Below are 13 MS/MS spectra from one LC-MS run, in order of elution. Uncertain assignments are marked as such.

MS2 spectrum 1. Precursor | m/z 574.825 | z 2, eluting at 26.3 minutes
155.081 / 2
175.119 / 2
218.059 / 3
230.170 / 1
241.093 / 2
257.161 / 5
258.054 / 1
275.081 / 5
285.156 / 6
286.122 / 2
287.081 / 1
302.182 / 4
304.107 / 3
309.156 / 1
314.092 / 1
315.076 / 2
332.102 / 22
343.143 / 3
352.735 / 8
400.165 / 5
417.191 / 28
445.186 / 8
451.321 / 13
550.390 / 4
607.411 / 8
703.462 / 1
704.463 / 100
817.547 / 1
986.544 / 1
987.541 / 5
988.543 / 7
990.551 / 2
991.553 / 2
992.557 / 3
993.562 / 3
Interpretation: C[Carbamidomethyl]GGGLPGVK[TMTpro] (prob. 99%)
Annotated peaks: 155.081 (int PG), 218.059 (b2), 275.081 (b3), 285.156 (int GGGL), 304.107 (a4), 314.092 (b4-H2O), 332.102 (b4), 352.735 (y4(2+)), 417.191 (a5), 445.186 (b5), 451.321 (y1), 550.390 (y2), 607.411 (y3), 704.463 (y4), 817.547 (y5)

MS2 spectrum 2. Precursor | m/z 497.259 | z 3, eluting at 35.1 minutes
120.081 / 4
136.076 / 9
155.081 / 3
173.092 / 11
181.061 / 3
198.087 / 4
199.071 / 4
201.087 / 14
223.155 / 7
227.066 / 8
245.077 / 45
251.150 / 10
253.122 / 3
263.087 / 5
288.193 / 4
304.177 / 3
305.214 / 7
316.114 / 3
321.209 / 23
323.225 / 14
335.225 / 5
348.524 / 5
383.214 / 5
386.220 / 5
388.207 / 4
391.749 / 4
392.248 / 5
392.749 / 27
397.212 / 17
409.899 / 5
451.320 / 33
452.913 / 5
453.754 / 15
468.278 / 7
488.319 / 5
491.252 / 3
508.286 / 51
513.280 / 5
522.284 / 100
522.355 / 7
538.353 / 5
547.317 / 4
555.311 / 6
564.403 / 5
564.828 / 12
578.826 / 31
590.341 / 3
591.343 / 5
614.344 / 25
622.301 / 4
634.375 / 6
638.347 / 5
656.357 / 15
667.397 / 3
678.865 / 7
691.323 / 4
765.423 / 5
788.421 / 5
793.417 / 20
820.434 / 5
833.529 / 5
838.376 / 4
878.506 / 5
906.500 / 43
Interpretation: [TMTpro]-YSTHLHLAED (prob. 99%)
Annotated peaks: 136.076 (imm. Y), 173.092 (int AE-CO), 201.087 (int AE), 223.155 (int HL-CO), 245.077 (y2-H2O), 251.150 (int HL), 263.087 (y2), 305.214 (intact tag), 316.114 (y3-H2O), 388.207 (b4-H2O(2+)), 397.212 (b4(2+)), 453.754 (b5(2+)), 468.278 (b1), 491.252 (p-H2O(3+)), 513.280 (b6-H2O(2+)), 522.284 (b6(2+)), 555.311 (b2), 578.826 (b7(2+)), 614.344 (b8(2+)), 638.347 (b3-H2O), 656.357 (b3), 678.865 (b9(2+)), 765.423 (a4), 793.417 (b4), 878.506 (a5), 906.500 (b5)

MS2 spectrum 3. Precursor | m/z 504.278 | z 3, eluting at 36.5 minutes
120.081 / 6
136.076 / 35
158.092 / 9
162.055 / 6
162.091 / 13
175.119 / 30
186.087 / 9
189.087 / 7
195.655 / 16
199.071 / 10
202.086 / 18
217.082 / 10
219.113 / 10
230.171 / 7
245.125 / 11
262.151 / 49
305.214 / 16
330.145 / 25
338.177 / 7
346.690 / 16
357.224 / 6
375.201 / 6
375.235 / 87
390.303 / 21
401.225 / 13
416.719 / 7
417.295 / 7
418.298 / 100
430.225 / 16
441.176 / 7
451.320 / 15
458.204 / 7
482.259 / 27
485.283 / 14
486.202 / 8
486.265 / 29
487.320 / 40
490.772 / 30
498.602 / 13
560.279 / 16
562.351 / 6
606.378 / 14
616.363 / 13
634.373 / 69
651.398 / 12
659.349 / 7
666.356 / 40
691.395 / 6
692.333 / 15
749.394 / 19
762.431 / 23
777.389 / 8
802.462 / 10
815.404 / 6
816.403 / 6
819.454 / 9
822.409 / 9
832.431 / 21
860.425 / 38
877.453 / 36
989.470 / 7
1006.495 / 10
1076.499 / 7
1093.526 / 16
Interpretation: [TMTpro]-ISEQT[Dehydrated]YQLSR (prob. 90%)
Annotated peaks: 136.076 (imm. Y), 158.092 (y1-NH3), 175.119 (y1), 189.087 (int SE-CO), 199.071 (int SE-H2O), 217.082 (int SE), 245.125 (y2-NH3), 262.151 (y2), 305.214 (intact tag), 357.224 (y3-H2O), 375.201 (y6(2+)), 375.235 (y3), 390.303 (a1), 418.298 (b1), 430.225 (y7-H2O(2+)), 485.283 (y4-H2O), 486.265 (y4-NH3), 487.320 (b2-H2O), 498.602 (p-NH3(3+)), 606.378 (a3), 616.363 (b3-H2O), 634.373 (b3), 666.356 (y5), 749.394 (y6), 762.431 (b4), 860.425 (y7-NH3), 877.453 (y7), 989.470 (y8-NH3), 1006.495 (y8), 1076.499 (y9-NH3), 1093.526 (y9)

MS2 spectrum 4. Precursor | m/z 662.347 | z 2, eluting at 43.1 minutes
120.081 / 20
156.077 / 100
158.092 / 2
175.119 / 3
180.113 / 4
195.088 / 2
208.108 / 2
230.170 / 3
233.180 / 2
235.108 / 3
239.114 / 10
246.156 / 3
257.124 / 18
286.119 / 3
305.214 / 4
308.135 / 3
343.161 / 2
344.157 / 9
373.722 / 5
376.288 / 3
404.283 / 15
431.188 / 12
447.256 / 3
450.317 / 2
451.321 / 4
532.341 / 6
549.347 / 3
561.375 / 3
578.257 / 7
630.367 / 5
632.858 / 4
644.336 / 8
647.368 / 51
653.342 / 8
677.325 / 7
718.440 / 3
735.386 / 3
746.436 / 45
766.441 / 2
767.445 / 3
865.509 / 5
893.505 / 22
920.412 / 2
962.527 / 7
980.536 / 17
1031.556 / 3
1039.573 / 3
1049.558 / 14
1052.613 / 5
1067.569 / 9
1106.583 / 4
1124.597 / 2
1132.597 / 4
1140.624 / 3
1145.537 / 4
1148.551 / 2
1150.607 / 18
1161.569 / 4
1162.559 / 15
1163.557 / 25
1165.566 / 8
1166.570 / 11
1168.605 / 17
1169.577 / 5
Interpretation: [TMTpro]-VQDVFSSTH (prob. 99%)
Annotated peaks: 120.081 (imm. F), 156.077 (y1), 235.108 (int FS), 239.114 (y2-H2O), 257.124 (y2), 305.214 (intact tag), 343.161 (int QDV), 344.157 (y3), 376.288 (a1), 404.283 (b1), 431.188 (y4), 532.341 (b2), 578.257 (y5), 647.368 (b3), 653.342 (p-H2O(2+)), 677.325 (y6), 718.440 (a4), 746.436 (b4), 865.509 (a5), 893.505 (b5), 920.412 (y8), 962.527 (b6-H2O), 980.536 (b6), 1039.573 (a7), 1049.558 (b7-H2O), 1067.569 (b7), 1150.607 (b8-H2O)

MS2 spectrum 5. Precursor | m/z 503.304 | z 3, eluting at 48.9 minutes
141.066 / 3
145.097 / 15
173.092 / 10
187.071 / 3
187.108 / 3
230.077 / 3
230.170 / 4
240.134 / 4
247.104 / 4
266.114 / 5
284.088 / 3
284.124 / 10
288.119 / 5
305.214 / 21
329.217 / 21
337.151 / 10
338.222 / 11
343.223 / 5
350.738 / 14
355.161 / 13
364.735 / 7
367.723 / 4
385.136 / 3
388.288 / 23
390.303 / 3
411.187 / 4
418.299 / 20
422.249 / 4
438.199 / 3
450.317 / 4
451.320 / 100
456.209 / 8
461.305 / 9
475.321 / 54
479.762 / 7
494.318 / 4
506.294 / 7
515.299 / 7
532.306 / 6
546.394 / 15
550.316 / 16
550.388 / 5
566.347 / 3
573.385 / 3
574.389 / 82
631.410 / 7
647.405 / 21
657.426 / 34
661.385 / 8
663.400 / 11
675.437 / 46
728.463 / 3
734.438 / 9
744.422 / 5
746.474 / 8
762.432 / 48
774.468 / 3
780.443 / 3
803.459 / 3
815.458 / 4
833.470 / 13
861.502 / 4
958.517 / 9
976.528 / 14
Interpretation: [TMTpro]-LGVTADD[Dehydrated]VK[TMTpro] (prob. 85%)
Annotated peaks: 145.097 (int TA-CO), 173.092 (int TA), 187.071 (int AD), 284.088 (int ADD[Dehydrated]), 288.119 (int TAD), 305.214 (intact tag), 385.136 (int TADD[Dehydrated]), 390.303 (a1), 418.299 (b1), 451.320 (y1), 475.321 (b2), 546.394 (a3), 550.388 (y2), 574.389 (b3), 647.405 (y3), 657.426 (b4-H2O), 675.437 (b4), 728.463 (b5-H2O), 744.422 (y4-H2O), 746.474 (b5), 762.432 (y4), 815.458 (y5-H2O), 833.470 (y5), 861.502 (b6), 958.517 (b7)

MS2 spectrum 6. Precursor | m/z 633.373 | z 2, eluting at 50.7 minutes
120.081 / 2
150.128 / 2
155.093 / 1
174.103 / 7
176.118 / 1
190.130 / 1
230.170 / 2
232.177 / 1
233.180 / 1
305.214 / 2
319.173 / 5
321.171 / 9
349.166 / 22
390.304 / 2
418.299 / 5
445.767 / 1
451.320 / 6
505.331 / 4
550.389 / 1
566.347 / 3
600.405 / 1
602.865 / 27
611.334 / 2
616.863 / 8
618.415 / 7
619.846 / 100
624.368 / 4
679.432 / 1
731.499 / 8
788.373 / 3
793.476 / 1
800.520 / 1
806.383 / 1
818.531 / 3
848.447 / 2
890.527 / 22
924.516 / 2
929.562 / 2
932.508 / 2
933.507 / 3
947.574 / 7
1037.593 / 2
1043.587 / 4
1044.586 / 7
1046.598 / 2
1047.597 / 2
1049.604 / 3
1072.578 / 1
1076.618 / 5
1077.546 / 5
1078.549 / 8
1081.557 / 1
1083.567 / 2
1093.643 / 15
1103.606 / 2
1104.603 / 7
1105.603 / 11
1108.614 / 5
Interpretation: [TMTpro]-ISILSERSG (prob. 80%)
Annotated peaks: 305.214 (intact tag), 319.173 (y3), 390.304 (a1), 418.299 (b1), 505.331 (b2), 600.405 (b3-H2O), 618.415 (b3), 624.368 (p-H2O(2+)), 731.499 (b4), 800.520 (b5-H2O), 818.531 (b5), 848.447 (y8), 929.562 (b6-H2O), 947.574 (b6)

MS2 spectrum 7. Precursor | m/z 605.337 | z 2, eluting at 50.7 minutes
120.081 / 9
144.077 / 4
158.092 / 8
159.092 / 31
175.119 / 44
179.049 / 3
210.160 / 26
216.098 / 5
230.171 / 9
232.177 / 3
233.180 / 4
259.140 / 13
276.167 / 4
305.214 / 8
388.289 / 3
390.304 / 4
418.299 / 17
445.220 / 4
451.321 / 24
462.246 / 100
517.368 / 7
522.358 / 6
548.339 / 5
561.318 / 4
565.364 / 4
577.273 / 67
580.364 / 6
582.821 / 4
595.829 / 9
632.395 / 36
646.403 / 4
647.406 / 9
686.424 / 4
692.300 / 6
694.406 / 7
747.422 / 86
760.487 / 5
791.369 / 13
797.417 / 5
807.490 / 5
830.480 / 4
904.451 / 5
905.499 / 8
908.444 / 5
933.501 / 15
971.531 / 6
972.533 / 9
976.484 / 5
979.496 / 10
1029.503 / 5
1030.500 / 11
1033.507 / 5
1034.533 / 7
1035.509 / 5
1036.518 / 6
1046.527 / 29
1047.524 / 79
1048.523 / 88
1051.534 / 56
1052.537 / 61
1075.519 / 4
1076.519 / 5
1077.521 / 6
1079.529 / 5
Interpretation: [TMTpro]-LVDDWTR via the M+1 peak (prob. 99%)
Annotated peaks: 158.092 (y1-NH3), 159.092 (imm. W), 175.119 (y1), 259.140 (y2-NH3), 276.167 (y2), 305.214 (intact tag), 390.304 (a1), 418.299 (b1), 445.220 (y3-NH3), 462.246 (y3), 517.368 (b2), 577.273 (y4), 595.829 (p-H2O(2+)), 632.395 (b3), 692.300 (y5), 747.422 (b4), 791.369 (y6), 933.501 (b5)

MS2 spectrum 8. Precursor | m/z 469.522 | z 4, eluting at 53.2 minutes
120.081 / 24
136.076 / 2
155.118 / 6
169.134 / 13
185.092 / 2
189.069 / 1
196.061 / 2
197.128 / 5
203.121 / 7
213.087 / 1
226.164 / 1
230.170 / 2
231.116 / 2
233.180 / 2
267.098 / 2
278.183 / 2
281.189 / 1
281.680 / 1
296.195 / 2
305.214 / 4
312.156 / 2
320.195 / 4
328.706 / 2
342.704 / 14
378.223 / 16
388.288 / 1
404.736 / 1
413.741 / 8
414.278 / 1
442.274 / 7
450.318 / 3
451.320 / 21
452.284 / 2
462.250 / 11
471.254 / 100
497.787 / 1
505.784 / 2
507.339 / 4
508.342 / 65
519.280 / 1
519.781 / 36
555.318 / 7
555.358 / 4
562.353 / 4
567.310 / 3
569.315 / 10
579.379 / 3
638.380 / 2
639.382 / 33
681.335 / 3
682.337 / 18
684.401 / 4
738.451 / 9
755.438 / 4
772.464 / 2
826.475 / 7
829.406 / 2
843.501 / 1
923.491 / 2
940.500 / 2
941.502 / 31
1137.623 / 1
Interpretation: [TMTpro]-HLEAADPVVMGK[TMTpro] (prob. 99%)
Annotated peaks: 169.134 (int PV-CO), 185.092 (int DP-CO), 189.069 (int MG), 197.128 (int PV), 203.121 (int VM-CO), 213.087 (int DP), 226.164 (y1(2+)), 231.116 (int VM), 278.183 (b2(2+)), 296.195 (int PVV), 305.214 (intact tag), 312.156 (int DPV), 320.195 (y3(2+)), 342.704 (b3(2+)), 378.223 (b4(2+)), 404.736 (b5-H2O(2+)), 413.741 (b5(2+)), 414.278 (a1), 442.274 (b1), 451.320 (y1), 462.250 (b6-H2O(2+)), 471.254 (b6(2+)), 508.342 (y2), 519.781 (b7(2+)), 555.358 (b2), 569.315 (b8(2+)), 639.382 (y3), 684.401 (b3), 738.451 (y4), 755.438 (b4), 826.475 (b5), 923.491 (b6-H2O), 941.502 (b6), 1137.623 (b8)

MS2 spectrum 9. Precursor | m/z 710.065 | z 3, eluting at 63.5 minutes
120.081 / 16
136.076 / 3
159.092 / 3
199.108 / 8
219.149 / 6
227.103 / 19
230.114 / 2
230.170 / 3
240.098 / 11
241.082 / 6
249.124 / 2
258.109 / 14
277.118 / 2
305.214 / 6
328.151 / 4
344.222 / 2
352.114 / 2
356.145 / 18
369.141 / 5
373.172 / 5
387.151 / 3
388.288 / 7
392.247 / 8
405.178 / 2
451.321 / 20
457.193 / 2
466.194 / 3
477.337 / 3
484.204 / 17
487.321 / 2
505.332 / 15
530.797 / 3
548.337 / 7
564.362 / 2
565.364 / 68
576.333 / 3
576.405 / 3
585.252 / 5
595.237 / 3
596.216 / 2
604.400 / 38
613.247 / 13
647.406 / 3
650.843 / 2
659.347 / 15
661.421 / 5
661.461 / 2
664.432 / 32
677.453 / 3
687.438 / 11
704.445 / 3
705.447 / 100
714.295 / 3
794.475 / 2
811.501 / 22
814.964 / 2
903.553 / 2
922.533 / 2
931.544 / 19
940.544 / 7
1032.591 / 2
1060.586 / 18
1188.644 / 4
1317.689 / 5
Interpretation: [TMTpro]-SIVTPEEQEFVNK[TMTpro] (prob. 99%)
Annotated peaks: 120.081 (imm. F), 199.108 (int TP), 227.103 (int PE), 230.114 (int EQ-CO), 240.098 (int EQ-H2O), 249.124 (int EF-CO), 258.109 (int EQ), 277.118 (int EF), 305.214 (intact tag), 328.151 (int TPE), 356.145 (int PEE), 369.141 (int EEQ-H2O), 387.151 (int EEQ), 392.247 (b1), 405.178 (int QEF), 451.321 (y1), 457.193 (int TPEE), 477.337 (a2), 484.204 (int PEEQ), 487.321 (b2-H2O), 505.332 (b2), 548.337 (y2-NH3), 565.364 (y2), 576.405 (a3), 604.400 (b3), 613.247 (int PEEQE), 647.406 (y3-NH3), 664.432 (y3), 677.453 (a4), 687.438 (b4-H2O), 705.447 (b4), 794.475 (y4-NH3), 811.501 (y4), 903.553 (a6), 922.533 (y5-H2O), 931.544 (b6), 940.544 (y5), 1032.591 (a7), 1060.586 (b7), 1188.644 (b8), 1317.689 (b9)

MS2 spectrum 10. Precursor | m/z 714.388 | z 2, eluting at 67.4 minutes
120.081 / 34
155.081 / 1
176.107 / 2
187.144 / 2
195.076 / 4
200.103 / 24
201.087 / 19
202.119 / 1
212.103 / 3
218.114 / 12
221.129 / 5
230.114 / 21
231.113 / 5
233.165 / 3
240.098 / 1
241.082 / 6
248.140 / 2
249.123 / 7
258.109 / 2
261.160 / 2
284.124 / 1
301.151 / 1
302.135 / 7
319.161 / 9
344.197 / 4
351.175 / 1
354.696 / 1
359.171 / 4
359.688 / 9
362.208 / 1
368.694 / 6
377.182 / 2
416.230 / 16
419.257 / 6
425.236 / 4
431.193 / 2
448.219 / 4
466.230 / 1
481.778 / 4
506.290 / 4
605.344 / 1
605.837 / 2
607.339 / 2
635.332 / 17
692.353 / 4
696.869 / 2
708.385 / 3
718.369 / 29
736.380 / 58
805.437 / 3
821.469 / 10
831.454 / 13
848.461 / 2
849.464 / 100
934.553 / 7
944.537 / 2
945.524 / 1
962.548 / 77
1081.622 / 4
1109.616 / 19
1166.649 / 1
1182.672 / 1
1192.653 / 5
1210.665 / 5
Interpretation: [TMTpro]-NSETLLFTQA (prob. 99%)
Annotated peaks: 120.081 (imm. F), 200.103 (y2-H2O), 201.087 (y2-NH3), 202.119 (int TQ-CO), 212.103 (int TQ-H2O), 218.114 (y2), 221.129 (int FT-CO), 230.114 (int TQ), 231.113 (int FT-H2O), 233.165 (int LF-CO), 249.123 (int FT), 261.160 (int LF), 301.151 (y3-H2O), 302.135 (y3-NH3), 319.161 (y3), 344.197 (int LFT-H2O), 359.171 (int FTQ-H2O), 362.208 (int LFT), 377.182 (int FTQ), 419.257 (b1), 448.219 (y4-H2O), 466.230 (y4), 506.290 (b2), 607.339 (a3), 635.332 (b3), 708.385 (a4), 718.369 (b4-H2O), 736.380 (b4), 821.469 (a5), 831.454 (b5-H2O), 849.464 (b5), 934.553 (a6), 944.537 (b6-H2O), 945.524 (b6-NH3), 962.548 (b6), 1081.622 (a7), 1109.616 (b7), 1182.672 (a8), 1192.653 (b8-H2O), 1210.665 (b8)

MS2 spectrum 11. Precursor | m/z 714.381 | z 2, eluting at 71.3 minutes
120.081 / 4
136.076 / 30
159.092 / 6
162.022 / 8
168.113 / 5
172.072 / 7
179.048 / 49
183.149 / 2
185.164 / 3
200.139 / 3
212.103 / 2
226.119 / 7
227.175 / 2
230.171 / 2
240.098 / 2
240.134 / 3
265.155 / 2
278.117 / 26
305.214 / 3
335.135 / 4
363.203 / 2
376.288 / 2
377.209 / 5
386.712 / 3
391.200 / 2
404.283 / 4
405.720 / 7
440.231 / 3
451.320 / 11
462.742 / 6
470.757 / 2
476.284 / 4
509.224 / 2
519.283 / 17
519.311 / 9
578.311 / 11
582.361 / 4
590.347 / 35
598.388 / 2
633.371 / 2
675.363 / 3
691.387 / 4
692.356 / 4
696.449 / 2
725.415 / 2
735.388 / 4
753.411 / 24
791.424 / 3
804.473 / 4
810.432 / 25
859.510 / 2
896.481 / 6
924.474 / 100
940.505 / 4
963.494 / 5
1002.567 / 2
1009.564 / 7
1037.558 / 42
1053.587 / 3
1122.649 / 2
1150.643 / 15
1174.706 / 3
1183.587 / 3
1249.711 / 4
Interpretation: [TMTpro]-VDAYGNLLVC[Carbamidomethyl] (prob. 99%)
Annotated peaks: 136.076 (imm. Y), 172.072 (int GN), 179.048 (y1), 227.175 (int LL), 278.117 (y2), 305.214 (intact tag), 335.135 (int YGN), 376.288 (a1), 391.200 (y3), 404.283 (b1), 519.311 (b2), 590.347 (b3), 725.415 (a4), 753.411 (b4), 810.432 (b5), 896.481 (a6), 924.474 (b6), 1009.564 (a7), 1037.558 (b7), 1122.649 (a8), 1150.643 (b8), 1249.711 (b9)

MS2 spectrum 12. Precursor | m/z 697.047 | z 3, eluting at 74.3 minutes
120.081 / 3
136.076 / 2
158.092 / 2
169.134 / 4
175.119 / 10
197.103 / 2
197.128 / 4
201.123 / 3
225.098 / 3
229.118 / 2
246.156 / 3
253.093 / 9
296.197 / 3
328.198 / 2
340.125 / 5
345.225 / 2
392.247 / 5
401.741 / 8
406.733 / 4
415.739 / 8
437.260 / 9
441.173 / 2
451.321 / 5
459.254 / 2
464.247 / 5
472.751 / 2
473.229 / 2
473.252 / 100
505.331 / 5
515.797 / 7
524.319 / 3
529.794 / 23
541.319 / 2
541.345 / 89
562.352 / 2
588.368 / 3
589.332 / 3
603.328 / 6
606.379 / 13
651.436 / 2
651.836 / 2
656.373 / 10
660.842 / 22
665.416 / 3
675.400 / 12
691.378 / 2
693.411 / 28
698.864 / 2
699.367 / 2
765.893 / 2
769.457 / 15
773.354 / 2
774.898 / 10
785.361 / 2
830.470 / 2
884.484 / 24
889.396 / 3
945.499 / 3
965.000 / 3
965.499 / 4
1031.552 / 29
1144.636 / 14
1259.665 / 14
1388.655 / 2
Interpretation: [TMTpro]-SLTSHDLFDIDPVVAR (prob. 99%)
Annotated peaks: 120.081 (imm. F), 158.092 (y1-NH3), 169.134 (int PV-CO), 175.119 (y1), 197.103 (int SH-CO), 197.128 (int PV), 201.123 (int DL-CO), 225.098 (int SH), 229.118 (int DL), 246.156 (y2), 253.093 (int HD), 296.197 (int PVV), 328.198 (y3-NH3), 340.125 (int SHD), 345.225 (y3), 392.247 (b1), 406.733 (b5-H2O(2+)), 415.739 (b5(2+)), 441.173 (int TSHD), 464.247 (b6-H2O(2+)), 473.252 (b6(2+)), 505.331 (b2), 524.319 (y5-NH3), 529.794 (b7(2+)), 541.345 (y5), 588.368 (b3-H2O), 603.328 (b8(2+)), 606.379 (b3), 651.836 (b9-H2O(2+)), 656.373 (y6), 660.842 (b9(2+)), 665.416 (a4), 675.400 (b4-H2O), 691.378 (p-NH3(3+)), 693.411 (b4), 698.864 (y12(2+)), 699.367 (y12(2+) M+1), 765.893 (b11-H2O(2+)), 769.457 (y7), 774.898 (b11(2+)), 830.470 (b5), 884.484 (y8), 945.499 (b6), 1031.552 (y9), 1144.636 (y10), 1259.665 (y11)

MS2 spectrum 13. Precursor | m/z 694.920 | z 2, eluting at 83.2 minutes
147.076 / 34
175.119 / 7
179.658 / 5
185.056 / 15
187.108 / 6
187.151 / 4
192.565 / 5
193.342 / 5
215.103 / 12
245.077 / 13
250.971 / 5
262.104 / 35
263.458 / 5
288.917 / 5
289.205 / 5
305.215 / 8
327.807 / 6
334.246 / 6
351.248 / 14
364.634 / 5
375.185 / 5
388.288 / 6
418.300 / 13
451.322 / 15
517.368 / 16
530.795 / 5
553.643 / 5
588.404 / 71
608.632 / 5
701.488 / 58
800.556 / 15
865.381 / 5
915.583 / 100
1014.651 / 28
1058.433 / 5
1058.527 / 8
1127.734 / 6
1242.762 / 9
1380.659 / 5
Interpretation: [TMTpro]-LVAIVDVIDQ (prob. 99%)
Annotated peaks: 147.076 (y1), 187.108 (int VD-CO), 215.103 (int VD), 245.077 (y2-NH3), 262.104 (y2), 305.215 (intact tag), 375.185 (y3), 418.300 (b1), 517.368 (b2), 588.404 (b3), 701.488 (b4), 800.556 (b5), 915.583 (b6), 1014.651 (b7), 1127.734 (b8), 1242.762 (b9)

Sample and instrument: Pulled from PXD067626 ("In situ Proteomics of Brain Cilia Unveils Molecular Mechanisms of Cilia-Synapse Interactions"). Sampled organism(s): Mus musculus. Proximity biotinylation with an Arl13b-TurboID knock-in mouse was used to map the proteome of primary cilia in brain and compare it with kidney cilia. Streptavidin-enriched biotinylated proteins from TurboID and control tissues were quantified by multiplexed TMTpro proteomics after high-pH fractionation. Recorded for this sample: extract: streptavidin-enriched biotinylated proteins; fraction: fraction 5. The proteins were cleaved with trypsin. Precursor fragmentation: HCD.